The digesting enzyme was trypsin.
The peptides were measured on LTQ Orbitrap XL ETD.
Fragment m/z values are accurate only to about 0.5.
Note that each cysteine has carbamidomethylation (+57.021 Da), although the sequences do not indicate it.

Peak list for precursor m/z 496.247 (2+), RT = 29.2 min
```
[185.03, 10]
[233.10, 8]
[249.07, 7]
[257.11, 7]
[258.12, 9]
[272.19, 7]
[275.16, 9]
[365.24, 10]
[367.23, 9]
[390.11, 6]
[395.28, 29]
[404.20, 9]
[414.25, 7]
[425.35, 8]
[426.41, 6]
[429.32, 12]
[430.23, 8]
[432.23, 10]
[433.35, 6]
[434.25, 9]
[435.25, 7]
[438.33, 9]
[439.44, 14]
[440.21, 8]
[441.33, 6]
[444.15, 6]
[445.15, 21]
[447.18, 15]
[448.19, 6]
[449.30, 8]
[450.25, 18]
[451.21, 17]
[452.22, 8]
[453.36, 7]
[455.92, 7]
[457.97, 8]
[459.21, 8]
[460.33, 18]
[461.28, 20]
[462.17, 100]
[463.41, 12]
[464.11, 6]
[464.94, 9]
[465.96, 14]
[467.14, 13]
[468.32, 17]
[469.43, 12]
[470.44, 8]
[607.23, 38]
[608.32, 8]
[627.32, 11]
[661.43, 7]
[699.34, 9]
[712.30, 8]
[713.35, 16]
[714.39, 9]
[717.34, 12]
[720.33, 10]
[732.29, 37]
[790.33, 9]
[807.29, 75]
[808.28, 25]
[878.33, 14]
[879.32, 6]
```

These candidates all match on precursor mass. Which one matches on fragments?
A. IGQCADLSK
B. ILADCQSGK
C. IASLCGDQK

Option: C; peptide: IASLCGDQK.

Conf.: 99%
Peak assignments: y2 (275.16); y3 (390.11); y4 (447.18); y5 (607.23); y6 (720.33); y7 (807.29); y7^2 (404.20); y8 (878.33); b2 (185.03); b3 (272.19); b7 (717.34); y2-H2O (257.11); y2-NH3 (258.12); y7-NH3 (790.33); b4-H2O (367.23); b7-H2O (699.34); y4 iso1 (448.19); y5 iso1 (608.32); y7 iso1 (808.28); y8 iso1 (879.32)